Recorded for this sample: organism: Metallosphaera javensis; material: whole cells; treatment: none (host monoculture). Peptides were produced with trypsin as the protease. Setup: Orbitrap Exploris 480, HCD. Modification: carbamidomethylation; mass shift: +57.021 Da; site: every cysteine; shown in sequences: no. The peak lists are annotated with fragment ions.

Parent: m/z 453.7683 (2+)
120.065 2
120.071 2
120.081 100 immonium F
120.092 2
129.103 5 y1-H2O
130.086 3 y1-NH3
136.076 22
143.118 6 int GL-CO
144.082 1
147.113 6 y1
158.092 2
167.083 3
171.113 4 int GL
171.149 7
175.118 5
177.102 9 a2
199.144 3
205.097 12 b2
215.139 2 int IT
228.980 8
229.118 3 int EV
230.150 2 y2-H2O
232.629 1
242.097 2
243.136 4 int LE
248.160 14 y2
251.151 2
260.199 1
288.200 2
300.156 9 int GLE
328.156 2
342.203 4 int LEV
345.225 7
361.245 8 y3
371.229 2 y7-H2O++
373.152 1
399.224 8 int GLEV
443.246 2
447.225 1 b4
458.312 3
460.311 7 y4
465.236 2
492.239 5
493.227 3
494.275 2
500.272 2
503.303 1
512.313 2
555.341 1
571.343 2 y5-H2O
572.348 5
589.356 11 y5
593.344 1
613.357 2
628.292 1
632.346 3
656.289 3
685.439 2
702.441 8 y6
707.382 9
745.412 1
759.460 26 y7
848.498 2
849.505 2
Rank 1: FGLEVITK [0.99]
Modifications: none
Error: -0.2 ppm
Share of listed intensity explained: 66%
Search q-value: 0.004